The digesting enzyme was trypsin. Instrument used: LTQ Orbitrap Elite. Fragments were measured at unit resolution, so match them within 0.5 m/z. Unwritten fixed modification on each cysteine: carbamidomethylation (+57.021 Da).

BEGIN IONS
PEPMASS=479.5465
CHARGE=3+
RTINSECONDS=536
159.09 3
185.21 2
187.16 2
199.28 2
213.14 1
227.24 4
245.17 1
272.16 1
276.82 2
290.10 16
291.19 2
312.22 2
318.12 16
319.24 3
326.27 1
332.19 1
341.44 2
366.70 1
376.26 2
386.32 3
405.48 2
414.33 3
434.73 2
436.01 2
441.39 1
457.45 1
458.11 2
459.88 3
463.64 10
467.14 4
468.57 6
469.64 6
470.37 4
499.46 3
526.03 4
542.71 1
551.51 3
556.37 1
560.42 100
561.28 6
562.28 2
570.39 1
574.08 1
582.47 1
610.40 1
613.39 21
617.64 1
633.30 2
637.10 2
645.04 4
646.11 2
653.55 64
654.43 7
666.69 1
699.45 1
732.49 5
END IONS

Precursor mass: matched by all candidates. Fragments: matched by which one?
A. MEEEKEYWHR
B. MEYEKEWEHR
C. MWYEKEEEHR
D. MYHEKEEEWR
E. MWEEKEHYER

Select C (MWYEKEEEHR). For the b and y ions, the match counts are 4 for A, 5 for B, 9 for C, 3 for D and 5 for E.

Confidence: 99%
Fragment matches: W immonium 159.09 | a2+ 290.10 | b2+ 318.12 | y6++ 414.33 | y8++ 560.42 | y9++ 653.55